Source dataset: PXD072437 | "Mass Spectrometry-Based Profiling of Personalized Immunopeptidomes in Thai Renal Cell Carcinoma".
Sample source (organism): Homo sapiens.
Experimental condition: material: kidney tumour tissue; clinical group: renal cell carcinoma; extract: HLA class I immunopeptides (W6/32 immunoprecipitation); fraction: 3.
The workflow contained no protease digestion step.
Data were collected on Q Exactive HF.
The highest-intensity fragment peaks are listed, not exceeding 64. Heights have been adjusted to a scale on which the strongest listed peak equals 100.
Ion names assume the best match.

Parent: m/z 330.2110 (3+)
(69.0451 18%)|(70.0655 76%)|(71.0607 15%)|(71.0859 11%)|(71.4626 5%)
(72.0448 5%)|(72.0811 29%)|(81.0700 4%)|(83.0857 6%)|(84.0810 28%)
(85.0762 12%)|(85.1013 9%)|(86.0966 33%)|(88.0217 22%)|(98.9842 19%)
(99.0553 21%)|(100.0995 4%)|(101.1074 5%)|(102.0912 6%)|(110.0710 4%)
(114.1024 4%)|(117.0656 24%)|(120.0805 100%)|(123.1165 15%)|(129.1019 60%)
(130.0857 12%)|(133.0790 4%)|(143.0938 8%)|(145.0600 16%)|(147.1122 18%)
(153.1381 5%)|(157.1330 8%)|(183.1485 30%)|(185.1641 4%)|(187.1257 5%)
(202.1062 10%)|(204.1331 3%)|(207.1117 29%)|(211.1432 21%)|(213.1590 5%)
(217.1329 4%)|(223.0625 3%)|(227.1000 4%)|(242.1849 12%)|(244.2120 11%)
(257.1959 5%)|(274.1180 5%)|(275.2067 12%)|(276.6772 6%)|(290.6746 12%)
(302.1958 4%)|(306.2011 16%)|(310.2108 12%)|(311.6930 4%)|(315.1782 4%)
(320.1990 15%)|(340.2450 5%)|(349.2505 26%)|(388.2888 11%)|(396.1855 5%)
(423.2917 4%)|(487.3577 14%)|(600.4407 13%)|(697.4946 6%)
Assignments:
- 147.1122: y1 +K
- 275.2067: y2 +K
- 388.2888: y3 +L
- 487.3577: y4 +V
- 600.4407: y5 +L
- 697.4946: y6 +P
- 349.2505: y6²⁺
- 145.0600: b2 +GS
- 129.1019: y1-H2O
- 130.0857: y1-NH3
- 257.1959: y2-H2O
- 274.1180: b3-H2O
- 117.0656: a2
- 183.1485: internal PL-CO
- 185.1641: internal LV-CO
- 211.1432: internal PL
- 213.1590: internal LV
- 242.1849: internal LK
- 310.2108: internal PLV
- 423.2917: internal PLVL
- 70.0655: imm P
- 72.0811: imm V
- 84.0810: imm K-NH3
- 86.0966: imm L/I
- 101.1074: imm K
- 120.0805: imm F
Best candidate: GSFPLVLKK (prob. 99%)
Bonds covered: 7 of 8; Protein: Thyrotroph embryonic factor (TEF, Q10587); Position in protein: 33-41; Species: Homo sapiens; Measured neutral mass: 987.611 Da; Residues the ladder does not order: G1-S2